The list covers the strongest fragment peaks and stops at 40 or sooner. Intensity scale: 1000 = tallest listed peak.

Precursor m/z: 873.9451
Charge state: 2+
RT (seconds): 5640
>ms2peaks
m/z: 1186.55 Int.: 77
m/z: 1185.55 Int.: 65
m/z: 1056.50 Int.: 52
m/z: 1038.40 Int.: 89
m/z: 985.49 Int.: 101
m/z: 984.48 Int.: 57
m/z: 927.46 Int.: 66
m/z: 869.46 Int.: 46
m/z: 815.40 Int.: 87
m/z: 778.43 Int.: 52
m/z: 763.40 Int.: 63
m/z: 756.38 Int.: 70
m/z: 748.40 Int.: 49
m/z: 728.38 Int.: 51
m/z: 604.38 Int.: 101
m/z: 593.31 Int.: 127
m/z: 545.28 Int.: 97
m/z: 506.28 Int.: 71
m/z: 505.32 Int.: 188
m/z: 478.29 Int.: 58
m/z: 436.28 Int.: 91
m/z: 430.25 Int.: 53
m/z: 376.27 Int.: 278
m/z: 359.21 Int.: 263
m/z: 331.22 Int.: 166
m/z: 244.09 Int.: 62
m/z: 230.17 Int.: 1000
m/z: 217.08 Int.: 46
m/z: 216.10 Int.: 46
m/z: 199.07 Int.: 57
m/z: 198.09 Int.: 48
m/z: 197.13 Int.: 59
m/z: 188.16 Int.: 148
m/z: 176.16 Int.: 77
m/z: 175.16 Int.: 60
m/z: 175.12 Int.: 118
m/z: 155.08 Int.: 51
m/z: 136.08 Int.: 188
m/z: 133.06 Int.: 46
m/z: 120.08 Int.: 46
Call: [TMT6plex]-EFSYLDEEEK[TMT6plex] - high, 99%
Mods: a TMT 6/10/11-plex tag on the N-terminus and a TMT 6/10/11-plex tag on K10 | Elemental formula: C73[13C]8H121N13[15N]2O27 | Theoretical neutral mass: 1745.8765 Da | Explained intensity: 60% | Backbone bonds with an ion: 8 of 9 | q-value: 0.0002 | Observed mass: 1745.876 Da
Fragment annotation: 230.17 cleaved tag; 376.27 y_1; 359.21 b_1; 505.32 y_2; 136.08 imm(Y); 331.22 a_1; 593.31 b_3; 506.28 b_2; 756.38 b_4; 763.40 y_4; 478.29 a_2; 984.48 b_6; 728.38 a_4; 120.08 imm(F); 869.46 b_5

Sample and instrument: Sample from Homo sapiens. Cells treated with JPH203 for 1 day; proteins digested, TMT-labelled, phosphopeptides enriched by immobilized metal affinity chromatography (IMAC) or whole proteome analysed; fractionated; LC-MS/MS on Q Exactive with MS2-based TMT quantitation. Cleavage enzyme: trypsin. The instrument was Q Exactive.